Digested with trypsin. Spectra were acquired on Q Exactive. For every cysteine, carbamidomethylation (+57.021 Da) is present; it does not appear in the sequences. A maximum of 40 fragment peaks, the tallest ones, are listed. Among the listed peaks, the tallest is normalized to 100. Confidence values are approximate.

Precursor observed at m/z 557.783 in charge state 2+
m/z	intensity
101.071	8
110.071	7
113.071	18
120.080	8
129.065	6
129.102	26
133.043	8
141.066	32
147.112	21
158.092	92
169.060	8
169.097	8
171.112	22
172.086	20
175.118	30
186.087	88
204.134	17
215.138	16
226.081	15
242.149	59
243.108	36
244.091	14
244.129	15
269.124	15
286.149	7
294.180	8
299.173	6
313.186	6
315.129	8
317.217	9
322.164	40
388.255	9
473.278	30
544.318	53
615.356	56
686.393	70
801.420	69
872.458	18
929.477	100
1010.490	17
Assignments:
  101.071 immonium Q
  129.065 internal AG
  158.092 a2
  169.060 b2-17
  171.112 internal GL
  175.118 y1
  186.087 b2
  226.081 b3-17
  242.149 internal LQ
  243.108 b3
  244.091 internal GAD
  286.149 y2-17
  299.173 internal GLQ
  313.186 internal AAGL
  315.129 internal AGAD
  473.278 y4
  544.318 y5
  615.356 y6
  686.393 y7
  801.420 y8
  872.458 y9
  929.477 y10
Best candidate: NAGADAAAGLQR (prob. 99%)
Molecular formula: C44H75N17O17
Theoretical neutral mass: 1113.5527 Da
Share of listed intensity explained: 73%
Bond coverage: 8 of 11
Order not shown by the fragments: N1-A2, G9-Q11